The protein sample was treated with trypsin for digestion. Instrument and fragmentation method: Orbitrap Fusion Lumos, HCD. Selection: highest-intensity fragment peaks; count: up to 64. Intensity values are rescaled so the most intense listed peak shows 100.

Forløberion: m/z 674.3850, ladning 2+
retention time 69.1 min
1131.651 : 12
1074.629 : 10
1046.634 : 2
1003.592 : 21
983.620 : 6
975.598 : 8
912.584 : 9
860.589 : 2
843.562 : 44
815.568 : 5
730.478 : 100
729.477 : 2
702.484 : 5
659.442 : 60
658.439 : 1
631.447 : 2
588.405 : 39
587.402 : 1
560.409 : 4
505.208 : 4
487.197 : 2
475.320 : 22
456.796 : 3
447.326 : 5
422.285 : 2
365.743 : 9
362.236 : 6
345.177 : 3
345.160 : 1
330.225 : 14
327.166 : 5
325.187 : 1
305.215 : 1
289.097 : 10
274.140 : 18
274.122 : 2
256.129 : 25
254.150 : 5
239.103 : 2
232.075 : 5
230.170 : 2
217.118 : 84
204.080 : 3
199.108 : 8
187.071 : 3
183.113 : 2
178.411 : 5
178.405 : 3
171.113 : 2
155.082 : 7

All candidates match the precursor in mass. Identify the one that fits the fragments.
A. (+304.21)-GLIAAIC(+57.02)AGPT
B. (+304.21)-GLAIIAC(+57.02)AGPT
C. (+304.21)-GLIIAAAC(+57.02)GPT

Answer: A
How many b and y ions does each candidate match? 13 for A, 11 for B and 9 for C.

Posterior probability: 0.99
Peak identities: 155.082 (int GP) | 199.108 (y2-H2O) | 204.080 (int C(+57.02)A-CO) | 217.118 (y2) | 232.075 (int C(+57.02)A) | 256.129 (y3-H2O) | 274.122 (int IC(+57.02)) | 274.140 (y3) | 289.097 (int C(+57.02)AG) | 305.215 (whole tag) | 327.166 (y4-H2O) | 345.160 (int AIC(+57.02)) | 345.177 (y4) | 362.236 (b1) | 447.326 (a2) | 475.320 (b2) | 487.197 (y5-H2O) | 505.208 (y5) | 560.409 (a3) | 588.405 (b3) | 631.447 (a4) | 659.442 (b4) | 702.484 (a5) | 730.478 (b5) | 815.568 (a6) | 843.562 (b6) | 975.598 (a7) | 1003.592 (b7) | 1046.634 (a8) | 1074.629 (b8) | 1131.651 (b9)